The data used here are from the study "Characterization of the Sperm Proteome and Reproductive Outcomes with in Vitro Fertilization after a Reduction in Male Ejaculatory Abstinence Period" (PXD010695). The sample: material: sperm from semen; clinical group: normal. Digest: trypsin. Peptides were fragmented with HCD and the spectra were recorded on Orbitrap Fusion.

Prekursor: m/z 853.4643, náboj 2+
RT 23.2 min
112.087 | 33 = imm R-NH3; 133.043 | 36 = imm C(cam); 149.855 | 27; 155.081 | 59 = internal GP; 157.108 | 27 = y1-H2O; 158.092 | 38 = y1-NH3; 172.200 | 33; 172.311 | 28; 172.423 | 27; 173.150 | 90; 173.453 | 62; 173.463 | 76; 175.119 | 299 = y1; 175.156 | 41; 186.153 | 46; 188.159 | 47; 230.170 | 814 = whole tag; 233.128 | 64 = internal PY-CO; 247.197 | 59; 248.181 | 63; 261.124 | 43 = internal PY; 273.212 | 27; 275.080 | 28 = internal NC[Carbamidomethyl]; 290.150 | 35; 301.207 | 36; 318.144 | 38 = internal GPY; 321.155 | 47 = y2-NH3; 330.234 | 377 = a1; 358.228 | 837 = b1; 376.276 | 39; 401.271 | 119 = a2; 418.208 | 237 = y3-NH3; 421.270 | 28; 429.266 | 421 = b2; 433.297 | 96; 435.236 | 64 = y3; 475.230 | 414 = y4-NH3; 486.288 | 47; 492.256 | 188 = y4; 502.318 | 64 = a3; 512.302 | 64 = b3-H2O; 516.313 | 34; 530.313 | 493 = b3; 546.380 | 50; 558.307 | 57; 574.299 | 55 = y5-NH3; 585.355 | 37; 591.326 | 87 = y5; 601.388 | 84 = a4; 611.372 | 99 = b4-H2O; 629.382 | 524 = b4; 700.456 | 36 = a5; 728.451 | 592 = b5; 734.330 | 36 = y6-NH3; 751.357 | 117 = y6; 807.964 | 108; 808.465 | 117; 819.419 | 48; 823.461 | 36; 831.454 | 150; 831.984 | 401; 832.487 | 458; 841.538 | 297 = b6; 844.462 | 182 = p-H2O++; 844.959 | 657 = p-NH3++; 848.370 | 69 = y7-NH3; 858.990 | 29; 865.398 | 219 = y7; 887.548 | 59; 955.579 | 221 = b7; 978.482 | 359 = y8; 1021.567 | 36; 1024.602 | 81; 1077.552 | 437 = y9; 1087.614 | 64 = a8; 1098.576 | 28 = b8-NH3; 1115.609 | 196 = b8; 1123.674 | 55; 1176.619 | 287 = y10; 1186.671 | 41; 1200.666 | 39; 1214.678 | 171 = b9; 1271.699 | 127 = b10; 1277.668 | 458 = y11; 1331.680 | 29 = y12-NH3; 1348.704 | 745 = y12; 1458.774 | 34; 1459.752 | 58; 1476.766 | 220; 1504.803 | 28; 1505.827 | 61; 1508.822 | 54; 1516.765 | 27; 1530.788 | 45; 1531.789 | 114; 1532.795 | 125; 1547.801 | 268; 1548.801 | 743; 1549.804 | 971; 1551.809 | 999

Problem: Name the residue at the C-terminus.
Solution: Arginine, symbol R.

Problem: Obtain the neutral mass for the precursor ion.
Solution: Neutral mass = 2 × (m/z − 1.00728) = 1704.914 Da.

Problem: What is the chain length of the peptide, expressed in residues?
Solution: A total of 13 residues.

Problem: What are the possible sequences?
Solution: [TMT6plex]-QATVVLNC[Carbamidomethyl]VGPYR 0.99

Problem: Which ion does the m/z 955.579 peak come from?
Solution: The annotation at m/z 955.579 is b7, which stands for the first 7 residues (QATVVLN), charge 1+.

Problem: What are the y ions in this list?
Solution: y1, y3, y4, y5, y6, y7, y8, y9, y10, y11 and y12.